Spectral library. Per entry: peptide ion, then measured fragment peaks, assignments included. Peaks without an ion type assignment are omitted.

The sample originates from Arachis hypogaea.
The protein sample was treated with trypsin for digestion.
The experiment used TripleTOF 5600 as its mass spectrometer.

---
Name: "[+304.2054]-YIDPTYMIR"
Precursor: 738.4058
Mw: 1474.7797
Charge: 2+
masses: [288.2044,344.1602,362.1743,440.2840,468.2762,553.3702,565.2767,581.3597,696.3873,780.4208,876.4730,895.4199,1008.5051]
heights: [23,26,41,64,236,23,23,46,290,999,36,25,47]
assignment: ["y2","int PTY-18","int PTY","a1","b1","a2","y4-17","b2","b3","y6","b5-18","y7","y8"]
How sure: high

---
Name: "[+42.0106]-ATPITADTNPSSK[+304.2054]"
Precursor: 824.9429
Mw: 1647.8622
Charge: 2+
masses: [294.1425,538.3427,579.3184,597.3221,694.3268,708.8771,712.3450,722.4346,836.4941,937.5070,1224.6442,1434.7709]
heights: [326,323,385,271,162,216,761,999,379,392,488,379]
assignment: ["b3-18","y2","b6-18","b6","b7-18","y11-18(2+)","b7","y4","y5","y6","y9","y11"]
How sure: high